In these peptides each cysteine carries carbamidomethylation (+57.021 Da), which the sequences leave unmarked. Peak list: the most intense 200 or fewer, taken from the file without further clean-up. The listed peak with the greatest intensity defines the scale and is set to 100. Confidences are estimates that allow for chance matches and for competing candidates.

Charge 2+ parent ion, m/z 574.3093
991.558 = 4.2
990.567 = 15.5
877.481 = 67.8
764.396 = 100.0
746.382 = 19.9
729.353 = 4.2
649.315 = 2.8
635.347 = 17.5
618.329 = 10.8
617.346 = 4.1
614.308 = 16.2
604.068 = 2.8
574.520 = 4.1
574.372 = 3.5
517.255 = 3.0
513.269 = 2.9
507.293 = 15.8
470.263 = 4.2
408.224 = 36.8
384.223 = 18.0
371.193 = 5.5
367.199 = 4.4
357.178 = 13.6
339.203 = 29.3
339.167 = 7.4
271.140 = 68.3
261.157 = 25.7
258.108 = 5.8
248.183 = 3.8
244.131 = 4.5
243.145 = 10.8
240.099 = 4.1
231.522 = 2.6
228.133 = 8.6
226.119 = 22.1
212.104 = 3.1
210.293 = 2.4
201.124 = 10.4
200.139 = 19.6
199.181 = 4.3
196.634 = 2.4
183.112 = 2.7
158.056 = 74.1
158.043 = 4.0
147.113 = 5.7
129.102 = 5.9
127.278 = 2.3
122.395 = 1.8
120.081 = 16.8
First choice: [+43.0058]-NLIEQVFNK
Conf.: fairly high
Mods: carbamylation on the N-terminus | Theoretical neutral mass: 1146.6033 Da | Neutral mass: 1146.604 Da | Residues the ladder does not order: none
Peak assignments: 120.081 F immonium, 129.102 y(1)-18, 147.113 y(1), 158.056 b(1), 200.139 internal QV-28, 228.133 internal QV, 240.099 internal EQ-18, 243.145 a(2), 244.131 y(2)-17, 258.108 internal EQ, 261.157 y(2), 271.140 b(2), 339.167 internal EQV-18, 357.178 internal EQV, 367.199 b(3)-17, 371.193 internal IEQ, 384.223 b(3), 408.224 y(3), 470.263 internal IEQV, 507.293 y(4), 513.269 b(4), 618.329 y(5)-17, 635.347 y(5), 746.382 y(6)-18, 764.396 y(6), 877.481 y(7), 990.567 y(8)

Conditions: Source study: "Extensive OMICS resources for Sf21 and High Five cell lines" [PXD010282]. The study covers Spodoptera frugiperda and Trichoplusia ni. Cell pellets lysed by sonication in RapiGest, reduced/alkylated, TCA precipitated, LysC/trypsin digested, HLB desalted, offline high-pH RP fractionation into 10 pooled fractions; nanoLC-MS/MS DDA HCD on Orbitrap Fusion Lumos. Recorded for this sample: strain: High Five; material: cells; extract: tryptic peptides, high pH reversed-phase prefractionated; method: MaxQuant Andromeda peak list, HCD FTMS. Proteins were cut into peptides with trypsin. Multiply charged fragments may be listed at their singly charged m/z, since the data were charge-deconvoluted.